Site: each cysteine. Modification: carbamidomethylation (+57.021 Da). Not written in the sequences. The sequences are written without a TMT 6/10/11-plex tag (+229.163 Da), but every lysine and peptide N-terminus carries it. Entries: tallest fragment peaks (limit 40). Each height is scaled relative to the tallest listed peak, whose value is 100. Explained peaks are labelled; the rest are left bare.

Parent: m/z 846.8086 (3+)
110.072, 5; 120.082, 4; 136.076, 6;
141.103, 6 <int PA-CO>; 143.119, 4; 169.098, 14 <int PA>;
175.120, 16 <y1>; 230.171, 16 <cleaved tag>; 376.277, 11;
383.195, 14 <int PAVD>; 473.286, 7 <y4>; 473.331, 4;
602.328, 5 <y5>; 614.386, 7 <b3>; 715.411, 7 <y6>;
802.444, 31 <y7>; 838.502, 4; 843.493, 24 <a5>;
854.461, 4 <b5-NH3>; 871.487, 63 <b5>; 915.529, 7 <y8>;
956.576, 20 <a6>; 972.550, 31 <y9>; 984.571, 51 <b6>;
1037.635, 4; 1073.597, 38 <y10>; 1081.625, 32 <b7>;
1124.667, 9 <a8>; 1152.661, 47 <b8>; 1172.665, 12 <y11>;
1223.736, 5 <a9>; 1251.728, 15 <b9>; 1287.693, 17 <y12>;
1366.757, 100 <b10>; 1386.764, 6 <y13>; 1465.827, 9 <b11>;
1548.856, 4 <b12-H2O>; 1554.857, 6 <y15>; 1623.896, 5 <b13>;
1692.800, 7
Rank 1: RVEQELPAVDVTGISLEQAVR (0.99)
Modifications: only the fixed ones | Molecular formula: C107[13C]4H189N30[15N]O36 | Calculated mass: 2537.4016 Da | Precursor mass error: +0.9 ppm | Intensity explained: 93% | Bonds covered: 15 of 20 | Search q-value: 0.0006 | Source protein: Phosphoribosylformylglycinamidine synthase (purL, Q0KBH8) | Protein positions: 645-665 | Taxon: Cupriavidus necator | Precursor neutral mass: 2537.404 Da | Residues the ladder does not order: R1-E3, Q4-E5, Q18-V20

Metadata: Organism(s): Cupriavidus necator H16. Conditions of this sample: strain: H16; material: cells. Enzyme: trypsin. Spectra were acquired on Q Exactive. Processing: isotope clusters collapsed and converted to charge 1; other peaks left as measured.